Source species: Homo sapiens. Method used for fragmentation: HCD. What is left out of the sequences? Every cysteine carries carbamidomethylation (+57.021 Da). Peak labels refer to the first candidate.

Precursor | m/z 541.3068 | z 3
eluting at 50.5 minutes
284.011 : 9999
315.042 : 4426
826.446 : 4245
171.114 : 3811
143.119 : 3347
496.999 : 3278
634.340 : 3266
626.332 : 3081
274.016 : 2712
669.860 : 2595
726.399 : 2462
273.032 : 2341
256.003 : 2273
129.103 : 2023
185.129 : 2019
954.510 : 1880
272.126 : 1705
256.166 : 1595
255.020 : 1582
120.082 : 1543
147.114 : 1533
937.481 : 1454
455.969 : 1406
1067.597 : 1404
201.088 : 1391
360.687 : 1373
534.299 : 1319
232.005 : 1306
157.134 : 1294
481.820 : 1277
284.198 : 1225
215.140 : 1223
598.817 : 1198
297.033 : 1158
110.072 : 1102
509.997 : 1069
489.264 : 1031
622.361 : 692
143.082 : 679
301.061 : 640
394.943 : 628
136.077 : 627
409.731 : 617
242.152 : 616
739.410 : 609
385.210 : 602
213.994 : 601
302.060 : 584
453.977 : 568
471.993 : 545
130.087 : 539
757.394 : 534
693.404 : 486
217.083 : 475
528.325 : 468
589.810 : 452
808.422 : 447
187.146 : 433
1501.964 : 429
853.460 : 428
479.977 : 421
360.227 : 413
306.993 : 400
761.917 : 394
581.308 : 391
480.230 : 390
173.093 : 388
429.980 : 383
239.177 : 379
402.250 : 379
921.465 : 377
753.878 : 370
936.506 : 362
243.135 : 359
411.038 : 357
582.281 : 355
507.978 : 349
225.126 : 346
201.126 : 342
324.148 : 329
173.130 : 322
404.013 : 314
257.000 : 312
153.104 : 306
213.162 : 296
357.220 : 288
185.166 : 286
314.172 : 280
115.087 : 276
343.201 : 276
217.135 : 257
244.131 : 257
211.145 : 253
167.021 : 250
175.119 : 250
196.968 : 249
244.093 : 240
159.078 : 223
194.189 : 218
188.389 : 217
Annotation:
147.11: y1
360.23: y3
489.26: y4
626.33: y5
739.41: y6
826.45: y7
954.51: y8
1067.60: y9
534.30: y9 2+
598.82: y10 2+
634.34: y11 2+
669.86: y12 2+
726.40: y13 2+
761.92: y14 2+
171.11: b2
284.20: b3
129.10: y1-H2O
130.09: y1-NH3
343.20: y3-NH3
936.51: y8-H2O
937.48: y8-NH3
589.81: y10-H2O 2+
153.10: b2-H2O
143.12: a2
256.17: int. ALA
272.13: int. AAQ(+0.98)
314.17: int. AQ(+0.98)L
385.21: int. LAAQ(+0.98)
110.07: H immonium
Sequence: VALAAQ(+0.98)LQSIHENVK
Estimated probability: 0.99
Next best: nothing close
Calculated monoisotopic mass: 1620.8835 Da
Precursor error: +9.3 ppm
Intensity explained: 41%
Protein match: Nucleoporin p58/p45 (NUP58, Q9BVL2)
Observed mass: 1620.899 Da